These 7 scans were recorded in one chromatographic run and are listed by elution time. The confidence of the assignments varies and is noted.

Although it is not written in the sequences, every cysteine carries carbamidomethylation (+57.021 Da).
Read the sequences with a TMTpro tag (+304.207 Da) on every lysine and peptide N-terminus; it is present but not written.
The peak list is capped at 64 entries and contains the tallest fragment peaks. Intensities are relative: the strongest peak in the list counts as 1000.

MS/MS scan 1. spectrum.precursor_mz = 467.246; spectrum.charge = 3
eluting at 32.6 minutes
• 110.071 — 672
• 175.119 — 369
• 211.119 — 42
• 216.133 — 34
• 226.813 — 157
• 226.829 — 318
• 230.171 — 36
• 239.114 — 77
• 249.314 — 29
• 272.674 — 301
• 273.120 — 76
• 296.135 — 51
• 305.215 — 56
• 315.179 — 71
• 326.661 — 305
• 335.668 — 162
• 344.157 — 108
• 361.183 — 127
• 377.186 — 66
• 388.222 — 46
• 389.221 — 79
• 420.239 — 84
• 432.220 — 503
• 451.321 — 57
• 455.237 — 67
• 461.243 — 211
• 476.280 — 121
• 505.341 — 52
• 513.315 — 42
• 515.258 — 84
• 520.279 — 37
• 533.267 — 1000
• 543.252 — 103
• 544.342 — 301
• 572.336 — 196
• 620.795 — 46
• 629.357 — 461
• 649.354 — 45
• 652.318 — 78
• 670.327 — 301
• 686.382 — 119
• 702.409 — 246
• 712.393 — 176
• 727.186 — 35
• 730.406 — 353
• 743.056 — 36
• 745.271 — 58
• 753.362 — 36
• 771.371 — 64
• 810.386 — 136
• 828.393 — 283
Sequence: D(-18.01)GIGTHTAADR
Confidence: low
Explained peaks: y5+ = 533.267, immonium H = 110.071, y4+ = 432.220, b4+ = 629.357, y1+ = 175.119, b5+ = 730.406, y6-H2O++ = 326.661, a3+ = 544.342, y6+ = 670.327, y8+ = 828.393, a5+ = 702.409, p-H2O+++ = 461.243, b3+ = 572.336, b5-H2O+ = 712.393, y6++ = 335.668, y8-H2O+ = 810.386, y3+ = 361.183, y3-NH3+ = 344.157, y5-H2O+ = 515.258, y6-H2O+ = 652.318, internal-TH = 239.114, y2-NH3+ = 273.120, y7-H2O++ = 377.186, y7+ = 771.371, cleaved tag = 305.215, internal-GTH = 296.135, internal-TH-CO = 211.119, b8++ = 520.279, y7-H2O+ = 753.362

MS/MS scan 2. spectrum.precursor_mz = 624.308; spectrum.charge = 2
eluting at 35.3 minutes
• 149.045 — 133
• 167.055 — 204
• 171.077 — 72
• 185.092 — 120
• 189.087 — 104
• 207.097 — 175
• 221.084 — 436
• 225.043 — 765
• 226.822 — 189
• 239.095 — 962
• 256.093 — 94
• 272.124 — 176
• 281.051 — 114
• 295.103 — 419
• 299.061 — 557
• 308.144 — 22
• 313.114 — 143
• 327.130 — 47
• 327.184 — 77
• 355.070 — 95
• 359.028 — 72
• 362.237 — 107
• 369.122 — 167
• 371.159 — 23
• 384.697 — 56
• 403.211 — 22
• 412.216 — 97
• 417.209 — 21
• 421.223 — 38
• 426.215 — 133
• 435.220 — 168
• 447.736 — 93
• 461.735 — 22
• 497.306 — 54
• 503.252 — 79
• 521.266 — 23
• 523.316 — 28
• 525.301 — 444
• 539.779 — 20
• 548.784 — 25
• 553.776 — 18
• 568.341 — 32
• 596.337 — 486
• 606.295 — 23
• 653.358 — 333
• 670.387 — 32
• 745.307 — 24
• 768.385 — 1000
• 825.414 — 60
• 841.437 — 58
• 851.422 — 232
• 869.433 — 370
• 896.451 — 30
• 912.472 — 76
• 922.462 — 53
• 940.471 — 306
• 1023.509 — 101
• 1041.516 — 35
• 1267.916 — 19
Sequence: GYAGDTATTS
Confidence: very high
Chemical formula: C46[13C]7H83N11[15N]2O21 | Cleavages seen: 8 of 9
Explained peaks: b5+ = 768.385, b3+ = 596.337, b2+ = 525.301, b6+ = 869.433, b4+ = 653.358, b7+ = 940.471, b6-H2O+ = 851.422, y2+ = 207.097, b1+ = 362.237, y2-H2O+ = 189.087, b8-H2O+ = 1023.509, a7+ = 912.472, a6+ = 841.437, a2+ = 497.306, b7-H2O+ = 922.462, b8+ = 1041.516, a3+ = 568.341, y3+ = 308.144

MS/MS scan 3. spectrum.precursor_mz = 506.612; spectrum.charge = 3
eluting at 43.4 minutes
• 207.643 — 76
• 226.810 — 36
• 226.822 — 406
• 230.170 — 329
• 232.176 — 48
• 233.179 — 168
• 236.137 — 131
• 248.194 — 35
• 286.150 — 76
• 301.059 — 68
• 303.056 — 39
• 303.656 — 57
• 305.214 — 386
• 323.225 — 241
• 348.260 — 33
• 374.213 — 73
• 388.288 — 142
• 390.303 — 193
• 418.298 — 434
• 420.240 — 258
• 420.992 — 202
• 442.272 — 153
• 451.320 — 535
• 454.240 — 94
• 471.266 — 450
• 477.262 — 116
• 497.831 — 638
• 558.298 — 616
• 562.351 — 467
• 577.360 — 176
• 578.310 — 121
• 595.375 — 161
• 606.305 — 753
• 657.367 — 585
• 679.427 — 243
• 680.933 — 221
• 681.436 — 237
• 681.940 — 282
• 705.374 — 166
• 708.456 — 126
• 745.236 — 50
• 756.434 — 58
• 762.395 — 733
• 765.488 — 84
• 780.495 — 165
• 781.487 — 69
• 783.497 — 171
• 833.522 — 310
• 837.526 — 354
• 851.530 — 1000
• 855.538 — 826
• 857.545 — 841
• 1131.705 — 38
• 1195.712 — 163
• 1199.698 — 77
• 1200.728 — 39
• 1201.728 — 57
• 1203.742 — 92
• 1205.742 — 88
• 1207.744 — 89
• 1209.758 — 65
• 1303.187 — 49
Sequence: N(+0.98)GEVGVVSPAQR
Confidence: very high
Chemical formula: C58[13C]7H109N17[15N]2O22 | Cleavages seen: 9 of 11
Explained peaks: b3+ = 606.305, b5+ = 762.395, y5+ = 558.298, y6+ = 657.367, y4+ = 471.266, cleaved tag = 305.214, b1+ = 420.240, b4+ = 705.374, y4++ = 236.137, a3+ = 578.310, b2+ = 477.262, y4-NH3+ = 454.240, y2-NH3+ = 286.150, y3+ = 374.213, y7+ = 756.434

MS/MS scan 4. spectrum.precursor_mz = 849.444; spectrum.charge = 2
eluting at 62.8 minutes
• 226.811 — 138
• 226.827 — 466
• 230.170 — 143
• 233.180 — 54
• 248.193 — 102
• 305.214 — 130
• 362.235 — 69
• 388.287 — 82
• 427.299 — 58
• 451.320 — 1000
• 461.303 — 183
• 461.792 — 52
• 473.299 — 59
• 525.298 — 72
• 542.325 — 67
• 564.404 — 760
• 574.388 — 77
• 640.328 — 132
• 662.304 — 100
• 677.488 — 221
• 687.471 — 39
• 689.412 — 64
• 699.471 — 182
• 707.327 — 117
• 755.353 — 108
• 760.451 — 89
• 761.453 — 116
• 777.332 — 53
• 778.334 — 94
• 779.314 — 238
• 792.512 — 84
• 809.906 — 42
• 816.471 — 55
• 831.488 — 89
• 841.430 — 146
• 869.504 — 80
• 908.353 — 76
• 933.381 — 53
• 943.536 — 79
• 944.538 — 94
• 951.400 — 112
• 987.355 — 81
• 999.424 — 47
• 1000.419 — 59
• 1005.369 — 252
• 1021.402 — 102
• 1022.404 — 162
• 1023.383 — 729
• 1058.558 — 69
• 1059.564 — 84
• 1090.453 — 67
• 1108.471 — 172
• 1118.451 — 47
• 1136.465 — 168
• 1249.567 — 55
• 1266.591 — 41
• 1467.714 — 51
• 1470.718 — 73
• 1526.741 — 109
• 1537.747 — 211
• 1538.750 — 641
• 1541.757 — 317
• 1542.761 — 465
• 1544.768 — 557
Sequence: GYDDEDILK with a sodium ion in place of a proton (+21.982 Da) (unlocalised)
Confidence: high
Explained peaks: y1+ = 451.320, y2+ = 564.404, y3+ = 677.488, b3+ = 640.328, cleaved tag = 305.214, b4+ = 755.353, b6+ = 1021.402, y5+ M+1 = 944.538, y4+ = 792.512, y6+ M+1 = 1059.564, y5+ = 943.536, b2+ = 525.298, b1+ = 362.235, y6+ = 1058.558

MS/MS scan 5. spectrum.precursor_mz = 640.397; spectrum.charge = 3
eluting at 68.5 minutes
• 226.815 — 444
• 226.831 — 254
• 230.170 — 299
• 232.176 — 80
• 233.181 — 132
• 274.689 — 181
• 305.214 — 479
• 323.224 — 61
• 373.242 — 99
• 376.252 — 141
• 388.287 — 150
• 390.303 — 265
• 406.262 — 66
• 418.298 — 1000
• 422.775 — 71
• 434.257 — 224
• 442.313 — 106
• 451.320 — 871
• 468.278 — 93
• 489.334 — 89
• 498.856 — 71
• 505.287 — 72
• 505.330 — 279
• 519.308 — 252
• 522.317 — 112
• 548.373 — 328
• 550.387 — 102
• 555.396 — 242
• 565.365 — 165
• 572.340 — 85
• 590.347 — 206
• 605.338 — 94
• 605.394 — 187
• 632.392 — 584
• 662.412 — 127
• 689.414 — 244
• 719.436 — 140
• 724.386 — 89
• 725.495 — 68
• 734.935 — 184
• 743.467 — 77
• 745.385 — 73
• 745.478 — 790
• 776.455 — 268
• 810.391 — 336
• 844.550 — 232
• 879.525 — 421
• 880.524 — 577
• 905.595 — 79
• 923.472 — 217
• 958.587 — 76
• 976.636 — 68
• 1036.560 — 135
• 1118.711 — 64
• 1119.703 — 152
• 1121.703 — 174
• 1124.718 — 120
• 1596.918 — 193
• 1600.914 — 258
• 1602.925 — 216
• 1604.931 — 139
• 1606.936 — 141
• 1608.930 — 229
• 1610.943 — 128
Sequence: EAW(+3.99)DIIKK
Confidence: high
Chemical formula: C70[13C]21H150N14[15N]6O23 | Cleavages seen: 6 of 7
Explained peaks: y1+ = 451.320, cleaved tag = 305.214, b4+ = 810.391, y4++ = 555.396, b1+ = 434.257, b5+ = 923.472, b7++ = 734.935, b6+ = 1036.560, y2++ = 442.313, y7++ = 743.467, b2+ = 505.287, y3++ = 498.856, a1+ = 406.262

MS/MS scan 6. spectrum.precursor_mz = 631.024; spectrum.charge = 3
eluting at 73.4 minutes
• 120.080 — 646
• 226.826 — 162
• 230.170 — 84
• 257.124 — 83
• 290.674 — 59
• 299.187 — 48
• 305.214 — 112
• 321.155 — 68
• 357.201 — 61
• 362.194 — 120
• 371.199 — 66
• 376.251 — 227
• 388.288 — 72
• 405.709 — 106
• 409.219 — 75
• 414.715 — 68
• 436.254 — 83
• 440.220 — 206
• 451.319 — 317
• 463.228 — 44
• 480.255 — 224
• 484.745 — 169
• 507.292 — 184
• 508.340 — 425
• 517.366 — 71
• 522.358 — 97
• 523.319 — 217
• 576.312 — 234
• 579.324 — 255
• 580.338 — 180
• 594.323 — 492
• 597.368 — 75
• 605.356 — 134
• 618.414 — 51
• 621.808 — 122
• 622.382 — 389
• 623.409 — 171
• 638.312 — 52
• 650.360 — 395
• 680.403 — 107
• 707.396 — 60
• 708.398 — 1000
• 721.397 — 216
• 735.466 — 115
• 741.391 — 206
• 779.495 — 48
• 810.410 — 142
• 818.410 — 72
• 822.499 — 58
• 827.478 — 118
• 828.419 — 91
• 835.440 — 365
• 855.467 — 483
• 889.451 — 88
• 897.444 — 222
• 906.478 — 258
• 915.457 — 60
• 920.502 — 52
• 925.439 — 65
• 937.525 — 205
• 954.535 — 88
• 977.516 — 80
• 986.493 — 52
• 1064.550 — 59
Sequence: AFGQFVN(+0.98)SLNGK
Confidence: very high
Chemical formula: C74[13C]14H137N17[15N]4O24 | Cleavages seen: 11 of 11
Explained peaks: b4+ = 708.398, immonium F = 120.080, b5+ = 855.467, y2+ = 508.340, y3+ = 622.382, y1+ = 451.319, b1+ = 376.251, b2+ = 523.319, y6+ = 937.525, b3+ = 580.338, y3-NH3+ = 605.356, a5+ = 827.478, y4+ = 735.466, cleaved tag = 305.214, a4+ = 680.403, b6+ = 954.535, y5+ = 822.499, y6-NH3+ = 920.502

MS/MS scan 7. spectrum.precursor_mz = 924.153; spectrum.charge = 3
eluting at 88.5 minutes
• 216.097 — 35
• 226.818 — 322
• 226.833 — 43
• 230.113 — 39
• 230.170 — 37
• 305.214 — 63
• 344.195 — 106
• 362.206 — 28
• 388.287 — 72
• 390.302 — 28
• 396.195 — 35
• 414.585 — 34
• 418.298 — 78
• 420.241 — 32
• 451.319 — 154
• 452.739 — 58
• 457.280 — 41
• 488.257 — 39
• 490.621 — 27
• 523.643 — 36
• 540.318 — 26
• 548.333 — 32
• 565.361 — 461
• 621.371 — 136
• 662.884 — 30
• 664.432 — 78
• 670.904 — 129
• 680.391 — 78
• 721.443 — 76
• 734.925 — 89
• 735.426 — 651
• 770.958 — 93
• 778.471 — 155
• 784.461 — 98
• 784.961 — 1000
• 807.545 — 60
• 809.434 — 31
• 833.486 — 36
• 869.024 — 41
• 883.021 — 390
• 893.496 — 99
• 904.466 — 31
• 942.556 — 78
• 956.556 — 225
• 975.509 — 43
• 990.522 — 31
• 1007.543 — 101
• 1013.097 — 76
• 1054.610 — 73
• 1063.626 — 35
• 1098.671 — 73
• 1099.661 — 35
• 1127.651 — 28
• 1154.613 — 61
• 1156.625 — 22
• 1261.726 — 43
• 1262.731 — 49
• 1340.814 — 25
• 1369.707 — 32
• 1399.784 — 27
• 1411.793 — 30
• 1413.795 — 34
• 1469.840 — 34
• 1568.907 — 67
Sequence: N(+0.98)GENALAFYSHYYQPLPLVLR
Confidence: moderate
Explained peaks: y9+ = 1098.671, cleaved tag = 305.214, y7+ = 807.545, y10+ M+1 = 1262.731, y10+ = 1261.726, b7+ = 975.509, b1+ = 420.241, b6+ = 904.466, y16++ = 990.522

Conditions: Digestion enzyme: trypsin. MS/MS acquired on Orbitrap Fusion Lumos.